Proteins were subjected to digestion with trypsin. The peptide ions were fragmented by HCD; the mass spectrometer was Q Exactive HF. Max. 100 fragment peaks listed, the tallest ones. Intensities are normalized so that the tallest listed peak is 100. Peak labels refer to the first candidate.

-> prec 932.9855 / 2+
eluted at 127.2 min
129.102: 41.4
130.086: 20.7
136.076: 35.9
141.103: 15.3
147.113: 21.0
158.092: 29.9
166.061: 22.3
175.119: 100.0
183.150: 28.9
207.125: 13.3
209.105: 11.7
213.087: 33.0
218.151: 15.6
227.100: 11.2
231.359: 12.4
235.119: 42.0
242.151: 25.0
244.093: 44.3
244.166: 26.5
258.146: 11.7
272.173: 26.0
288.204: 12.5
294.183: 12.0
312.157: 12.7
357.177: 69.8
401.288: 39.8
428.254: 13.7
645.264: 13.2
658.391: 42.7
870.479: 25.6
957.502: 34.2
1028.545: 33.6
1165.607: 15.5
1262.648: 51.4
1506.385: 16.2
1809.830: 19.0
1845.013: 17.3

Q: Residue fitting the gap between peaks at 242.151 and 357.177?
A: A gap of 115.026 fits aspartate (D), residue mass 115.027.

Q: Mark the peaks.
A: {"158.092": "y1-NH3", "175.119": "y1", "207.125": "internal-PH-CO", "209.105": "internal-HA", "213.087": "internal-PD", "235.119": "internal-PH", "242.151": "b2", "244.093": "internal-QD", "288.204": "y2", "357.177": "b3", "401.288": "y3", "658.391": "y6", "870.479": "y8", "957.502": "y9", "1028.545": "y10", "1165.607": "y11", "1262.648": "y12"}

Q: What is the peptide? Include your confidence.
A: LQDVFPHASPDAADLLR (confidence 99%)

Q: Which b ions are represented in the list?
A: b2 and b3.

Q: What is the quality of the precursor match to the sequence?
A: Compared with the calculated m/z (932.9812), the error amounts to +4.6 ppm.

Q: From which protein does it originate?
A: Mitogen-activated protein kinase (CHLRE_13g607300v5, A0A2K3D1L5), residues 266 to 282.

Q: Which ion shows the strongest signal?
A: At m/z 175.119: y1, corresponding to the last residue (R), charge 1+.